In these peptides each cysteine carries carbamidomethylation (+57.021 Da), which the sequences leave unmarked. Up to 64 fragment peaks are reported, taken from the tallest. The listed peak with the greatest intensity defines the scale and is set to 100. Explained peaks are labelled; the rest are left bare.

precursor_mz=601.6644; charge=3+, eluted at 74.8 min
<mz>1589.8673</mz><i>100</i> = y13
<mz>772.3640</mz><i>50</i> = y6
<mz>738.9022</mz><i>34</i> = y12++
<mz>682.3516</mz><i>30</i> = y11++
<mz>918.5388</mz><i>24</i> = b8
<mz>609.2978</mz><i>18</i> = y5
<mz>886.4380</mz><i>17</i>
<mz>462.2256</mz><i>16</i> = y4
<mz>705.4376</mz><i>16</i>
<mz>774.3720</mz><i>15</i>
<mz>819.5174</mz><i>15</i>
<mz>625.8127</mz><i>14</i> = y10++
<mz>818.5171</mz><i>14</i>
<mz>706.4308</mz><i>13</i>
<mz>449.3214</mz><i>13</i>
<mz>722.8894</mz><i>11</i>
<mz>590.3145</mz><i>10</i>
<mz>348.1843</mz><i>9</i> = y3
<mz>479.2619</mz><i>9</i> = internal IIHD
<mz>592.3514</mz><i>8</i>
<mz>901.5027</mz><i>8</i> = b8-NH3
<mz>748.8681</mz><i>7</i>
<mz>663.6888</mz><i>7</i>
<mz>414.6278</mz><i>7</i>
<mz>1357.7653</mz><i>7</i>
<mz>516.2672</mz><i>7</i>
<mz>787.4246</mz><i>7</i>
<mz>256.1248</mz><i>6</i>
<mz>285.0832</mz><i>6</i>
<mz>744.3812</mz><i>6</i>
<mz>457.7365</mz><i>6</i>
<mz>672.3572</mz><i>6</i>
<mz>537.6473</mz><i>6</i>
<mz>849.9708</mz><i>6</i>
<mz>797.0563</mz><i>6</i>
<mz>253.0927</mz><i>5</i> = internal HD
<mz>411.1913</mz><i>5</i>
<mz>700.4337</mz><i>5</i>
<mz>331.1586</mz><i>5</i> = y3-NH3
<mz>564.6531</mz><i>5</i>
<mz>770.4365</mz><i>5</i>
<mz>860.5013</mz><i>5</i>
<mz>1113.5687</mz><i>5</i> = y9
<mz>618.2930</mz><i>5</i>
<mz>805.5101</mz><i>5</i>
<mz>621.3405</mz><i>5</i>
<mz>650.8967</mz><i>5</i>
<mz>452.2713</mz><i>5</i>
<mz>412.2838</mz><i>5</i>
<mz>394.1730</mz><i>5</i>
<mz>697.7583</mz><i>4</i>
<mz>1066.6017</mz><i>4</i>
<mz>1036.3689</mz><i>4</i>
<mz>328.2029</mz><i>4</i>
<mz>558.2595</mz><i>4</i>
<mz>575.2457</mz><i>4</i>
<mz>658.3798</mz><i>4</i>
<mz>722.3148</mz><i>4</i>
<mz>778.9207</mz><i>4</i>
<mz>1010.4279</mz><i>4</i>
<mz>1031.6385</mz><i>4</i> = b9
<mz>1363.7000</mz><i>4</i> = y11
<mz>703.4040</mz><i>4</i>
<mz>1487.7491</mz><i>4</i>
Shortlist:
* NVLIIHDLIYFNNSK (prob. 99%)
PTMs: none; Chemical formula: C84H131N21O23; Theoretical neutral mass: 1801.9727 Da; Precursor error: -0.7 ppm; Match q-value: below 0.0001; From protein: Candidate alpha-glycosyltransferase Glycosyltransferase family 4 (Fjoh_0340, A5FN35); Residues: 99-113; Taxon: Flavobacterium johnsoniae; Order taken from the database: N1-V2, D7-L8, N13-K15

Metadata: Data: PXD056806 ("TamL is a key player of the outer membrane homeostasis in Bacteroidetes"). The specimen is from Flavobacterium johnsoniae. The sample: medium: CYE medium. Digestion enzyme: trypsin. Tandem mass spectra were obtained on timsTOF Pro.